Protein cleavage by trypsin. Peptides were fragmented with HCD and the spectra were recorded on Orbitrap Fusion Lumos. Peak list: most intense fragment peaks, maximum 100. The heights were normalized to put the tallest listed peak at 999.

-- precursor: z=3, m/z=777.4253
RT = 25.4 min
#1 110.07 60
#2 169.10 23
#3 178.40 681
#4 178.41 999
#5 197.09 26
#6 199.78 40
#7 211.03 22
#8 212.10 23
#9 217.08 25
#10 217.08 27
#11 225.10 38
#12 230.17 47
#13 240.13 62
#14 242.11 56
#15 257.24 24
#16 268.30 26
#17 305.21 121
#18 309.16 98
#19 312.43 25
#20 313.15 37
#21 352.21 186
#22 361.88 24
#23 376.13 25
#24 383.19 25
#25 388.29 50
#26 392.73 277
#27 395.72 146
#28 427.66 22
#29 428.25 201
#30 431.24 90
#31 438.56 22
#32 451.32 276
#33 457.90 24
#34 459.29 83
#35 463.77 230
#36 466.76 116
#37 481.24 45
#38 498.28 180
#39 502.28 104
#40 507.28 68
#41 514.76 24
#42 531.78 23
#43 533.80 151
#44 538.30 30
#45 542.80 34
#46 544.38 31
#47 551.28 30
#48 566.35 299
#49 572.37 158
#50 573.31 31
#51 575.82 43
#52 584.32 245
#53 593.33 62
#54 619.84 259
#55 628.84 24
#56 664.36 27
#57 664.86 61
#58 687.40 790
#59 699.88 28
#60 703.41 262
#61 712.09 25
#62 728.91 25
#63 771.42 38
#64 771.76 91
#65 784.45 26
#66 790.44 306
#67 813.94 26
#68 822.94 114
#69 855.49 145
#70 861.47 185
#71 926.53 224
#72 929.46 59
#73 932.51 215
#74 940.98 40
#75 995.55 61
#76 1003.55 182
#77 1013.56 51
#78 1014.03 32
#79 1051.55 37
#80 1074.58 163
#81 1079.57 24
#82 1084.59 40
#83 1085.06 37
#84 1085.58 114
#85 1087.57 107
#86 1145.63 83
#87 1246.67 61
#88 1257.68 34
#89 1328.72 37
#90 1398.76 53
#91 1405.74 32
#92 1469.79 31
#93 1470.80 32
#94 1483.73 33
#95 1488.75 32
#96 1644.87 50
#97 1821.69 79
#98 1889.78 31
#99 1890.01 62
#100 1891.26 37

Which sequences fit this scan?
#1 [TMTpro]-PGLDPAASATAAAAASHDK[TMTpro]	99%

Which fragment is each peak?
ion	m/z
b4	687.40
y4	790.44
y2	566.35
y1	451.32
y3	703.41
b7	926.53
y6	932.51
y3^2	352.21
y5	861.47
y7	1003.55
y8	1074.58
b3	572.37
y4^2	395.72
b6	855.49
intact tag	305.21
y6^2	466.76
y7^2	502.28
prec-18^3 iso1	771.76
y5^2	431.24
b2	459.29
y9	1145.63
int(PAA)	240.13
y10	1246.67
b8-18	995.55
imm(H)	110.07
b13	1398.76
b8	1013.56
b9	1084.59
prec-18^3	771.42
int(SH)	225.10
b14 iso1	1470.80
y9^2	573.31
b14	1469.79
a3	544.38
b5	784.45
int(GLDP)	383.19
int(PA)	169.10

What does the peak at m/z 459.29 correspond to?
At m/z 459.29: b2, corresponding to the first 2 residues (PG), charge 1+.